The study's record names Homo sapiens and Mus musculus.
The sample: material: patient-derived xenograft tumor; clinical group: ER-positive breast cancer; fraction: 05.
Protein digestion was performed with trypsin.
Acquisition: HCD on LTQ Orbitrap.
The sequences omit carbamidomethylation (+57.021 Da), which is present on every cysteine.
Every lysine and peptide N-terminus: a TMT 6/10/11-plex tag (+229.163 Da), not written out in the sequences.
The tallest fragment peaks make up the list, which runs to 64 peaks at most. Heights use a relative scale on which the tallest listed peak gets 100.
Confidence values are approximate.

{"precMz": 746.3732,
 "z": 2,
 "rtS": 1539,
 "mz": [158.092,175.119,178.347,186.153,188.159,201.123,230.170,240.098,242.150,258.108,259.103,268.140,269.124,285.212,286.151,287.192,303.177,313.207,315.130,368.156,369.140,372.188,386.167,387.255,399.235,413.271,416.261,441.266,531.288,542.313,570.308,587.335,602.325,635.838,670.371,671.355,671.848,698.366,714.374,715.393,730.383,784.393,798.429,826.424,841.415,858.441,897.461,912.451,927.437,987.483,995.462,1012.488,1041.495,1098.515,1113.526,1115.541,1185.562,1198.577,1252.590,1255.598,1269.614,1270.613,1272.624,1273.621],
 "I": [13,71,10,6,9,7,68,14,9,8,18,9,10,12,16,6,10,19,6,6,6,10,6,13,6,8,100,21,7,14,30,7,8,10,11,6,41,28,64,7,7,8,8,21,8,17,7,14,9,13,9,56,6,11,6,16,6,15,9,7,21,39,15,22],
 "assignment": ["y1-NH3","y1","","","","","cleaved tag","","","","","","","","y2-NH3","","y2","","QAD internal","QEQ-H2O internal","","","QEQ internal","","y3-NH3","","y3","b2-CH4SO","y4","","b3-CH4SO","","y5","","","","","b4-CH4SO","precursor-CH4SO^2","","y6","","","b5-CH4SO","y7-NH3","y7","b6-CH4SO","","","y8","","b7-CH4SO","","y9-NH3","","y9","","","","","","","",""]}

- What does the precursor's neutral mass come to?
  Taking the proton mass 1.00728 off the m/z and then multiplying by 2 gives 1490.732 Da.

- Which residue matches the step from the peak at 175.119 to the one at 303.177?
  gap=128.058; residue=glutamine (Q); residue mass=128.059

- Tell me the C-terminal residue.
  Arginine (R).

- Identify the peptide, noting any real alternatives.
  1) M[Oxidation]QEQQADLQR (99%)

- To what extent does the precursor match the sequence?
  The m/z calculates to 746.3748, so the error is -2.1 ppm.

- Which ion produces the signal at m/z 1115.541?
  That peak, m/z 1115.541, is y9: the last 9 residues (QEQQADLQR), charge 1+.